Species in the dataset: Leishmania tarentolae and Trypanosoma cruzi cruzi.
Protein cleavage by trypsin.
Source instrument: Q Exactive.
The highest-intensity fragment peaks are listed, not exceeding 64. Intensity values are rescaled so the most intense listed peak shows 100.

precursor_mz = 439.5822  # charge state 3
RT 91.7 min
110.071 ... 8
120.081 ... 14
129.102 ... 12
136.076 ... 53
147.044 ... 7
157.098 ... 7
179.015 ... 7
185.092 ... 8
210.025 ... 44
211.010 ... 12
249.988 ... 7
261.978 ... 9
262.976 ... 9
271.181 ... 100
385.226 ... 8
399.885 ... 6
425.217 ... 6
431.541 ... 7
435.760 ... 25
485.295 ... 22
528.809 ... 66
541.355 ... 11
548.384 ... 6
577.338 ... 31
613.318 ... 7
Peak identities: 541.355 = y4, 271.181 = y4^2, 435.760 = y7^2, 485.295 = y8^2, 528.809 = y9^2, 577.338 = y10^2, 385.226 = y10^3, 157.098 = int PS-28, 185.092 = int PS, 613.318 = int PSVTID, 136.076 = Y immonium
Best candidate: YPSVTIDIRPR
Posterior probability: 99%
Precursor mass error: -0.0 ppm
Intensity explained: 69%
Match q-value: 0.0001
Measured neutral mass: 1315.725 Da